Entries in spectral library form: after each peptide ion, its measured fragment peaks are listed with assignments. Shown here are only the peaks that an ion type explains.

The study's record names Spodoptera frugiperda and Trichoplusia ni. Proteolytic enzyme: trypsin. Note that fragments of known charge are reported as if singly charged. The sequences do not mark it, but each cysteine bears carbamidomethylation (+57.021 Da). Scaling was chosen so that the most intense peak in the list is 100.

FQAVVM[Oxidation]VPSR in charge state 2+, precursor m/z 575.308
112.087	4	Imm-R-NH3
120.081	100	Imm-F
158.092	7	y1-NH3
175.119	57	y1
259.108	13	b2-NH3
276.134	32	b2
342.174	6	y3-NH3
347.170	15	b3
359.203	9	y3
458.276	4	y4
541.306	5	y5-CH4SO
605.308	7	y5
640.378	14	y6-CH4SO
704.376	11	y6
739.448	11	y7-CH4SO
803.446	5	y7
810.483	45	y8-CH4SO
874.480	14	y8
984.527	5	y9-H2O
Probability: 99%

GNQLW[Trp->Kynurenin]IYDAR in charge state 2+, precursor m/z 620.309
136.076	25	Imm-Y
155.045	10	b2-NH3
158.092	10	y1-NH3
172.072	27	b2
175.119	48	y1
214.155	6	int. QL-CO
229.129	4	y2-NH3
242.150	5	int. QL
246.156	100	y2
283.103	23	b3-NH3
300.130	28	b3
304.165	7	int. LW[Trp->Kynurenin]
361.183	9	y3
413.213	4	b4
507.219	4	y4-NH3
524.247	23	y4
637.331	25	y5
810.376	20	y6-NH3
827.405	49	y6
940.489	26	y7
Probability: 90%